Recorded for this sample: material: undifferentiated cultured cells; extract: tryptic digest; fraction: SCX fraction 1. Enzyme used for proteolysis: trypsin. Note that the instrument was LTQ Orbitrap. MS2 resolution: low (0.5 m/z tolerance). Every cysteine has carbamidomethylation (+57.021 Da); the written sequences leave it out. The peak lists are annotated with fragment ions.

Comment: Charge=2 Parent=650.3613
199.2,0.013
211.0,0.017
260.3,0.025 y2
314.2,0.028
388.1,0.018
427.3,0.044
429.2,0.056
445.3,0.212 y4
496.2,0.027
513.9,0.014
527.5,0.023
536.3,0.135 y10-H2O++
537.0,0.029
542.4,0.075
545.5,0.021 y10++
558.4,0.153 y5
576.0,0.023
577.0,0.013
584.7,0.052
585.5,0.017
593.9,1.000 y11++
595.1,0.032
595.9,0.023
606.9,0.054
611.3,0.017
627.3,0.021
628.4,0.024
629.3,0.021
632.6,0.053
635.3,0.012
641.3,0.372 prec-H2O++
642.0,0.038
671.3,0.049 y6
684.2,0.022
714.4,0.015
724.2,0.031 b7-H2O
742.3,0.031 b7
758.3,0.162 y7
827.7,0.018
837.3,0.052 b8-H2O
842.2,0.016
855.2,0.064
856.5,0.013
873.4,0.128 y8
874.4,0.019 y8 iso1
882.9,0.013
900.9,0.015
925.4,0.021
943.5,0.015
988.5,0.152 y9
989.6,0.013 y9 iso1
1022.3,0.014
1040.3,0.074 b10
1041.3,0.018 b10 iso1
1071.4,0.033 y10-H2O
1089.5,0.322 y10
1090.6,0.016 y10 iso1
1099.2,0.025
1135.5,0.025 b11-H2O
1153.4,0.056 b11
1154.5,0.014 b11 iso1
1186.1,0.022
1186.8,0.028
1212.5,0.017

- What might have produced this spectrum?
  LPTDDSLLGQIK - firm, 99%

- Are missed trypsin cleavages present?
  It has none.

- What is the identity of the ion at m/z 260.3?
  The ion y2 accounts for m/z 260.3: the last 2 residues (IK), charge 1+.

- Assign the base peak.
  At m/z 593.9: y11++, corresponding to the last 11 residues (PTDDSLLGQIK), charge 2+.